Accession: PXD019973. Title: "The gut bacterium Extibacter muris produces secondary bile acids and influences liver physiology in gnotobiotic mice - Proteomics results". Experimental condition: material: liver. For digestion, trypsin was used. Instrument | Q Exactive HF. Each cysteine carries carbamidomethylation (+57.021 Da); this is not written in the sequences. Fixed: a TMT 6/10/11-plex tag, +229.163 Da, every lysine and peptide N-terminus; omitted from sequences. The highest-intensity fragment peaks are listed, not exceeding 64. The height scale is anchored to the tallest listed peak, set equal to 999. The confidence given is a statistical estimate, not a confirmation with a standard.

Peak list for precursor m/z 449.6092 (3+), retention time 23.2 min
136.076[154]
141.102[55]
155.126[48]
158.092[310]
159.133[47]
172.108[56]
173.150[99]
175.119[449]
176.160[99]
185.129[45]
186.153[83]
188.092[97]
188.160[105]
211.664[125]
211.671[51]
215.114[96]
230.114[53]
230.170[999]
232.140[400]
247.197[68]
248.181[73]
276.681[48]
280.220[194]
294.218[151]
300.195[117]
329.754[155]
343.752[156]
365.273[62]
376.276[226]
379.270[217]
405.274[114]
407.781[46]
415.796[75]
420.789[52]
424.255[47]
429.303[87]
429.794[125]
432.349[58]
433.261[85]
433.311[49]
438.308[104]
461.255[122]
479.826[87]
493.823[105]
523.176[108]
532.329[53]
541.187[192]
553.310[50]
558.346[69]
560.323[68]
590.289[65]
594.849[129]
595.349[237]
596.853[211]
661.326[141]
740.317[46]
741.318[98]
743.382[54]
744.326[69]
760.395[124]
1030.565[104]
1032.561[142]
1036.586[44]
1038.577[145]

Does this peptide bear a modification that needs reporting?
No, none to report.

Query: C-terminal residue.
That is arginine (R).

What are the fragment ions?
158.092,y1-NH3+
175.119,y1+
215.114,y2-NH3+
230.170,whole tag
232.140,y2+
294.218,b1++
343.752,b2++
379.270,b3++
420.789,b4-H2O++
429.794,b4++
493.823,b5++
558.346,b6++
590.289,y5+
661.326,y6+
760.395,y7+

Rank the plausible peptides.
KVATQEGR
Estimated confidence: 0.99
Competing matches: none found

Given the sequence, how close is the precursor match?
Taking 449.6101 as the calculated m/z, the error equals -1.9 ppm.

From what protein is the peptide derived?
Solute carrier organic anion transporter family member 1A1 (Slco1a1, Q9QXZ6), residues 7 to 14.

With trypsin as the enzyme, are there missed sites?
Missed after K1; count 1.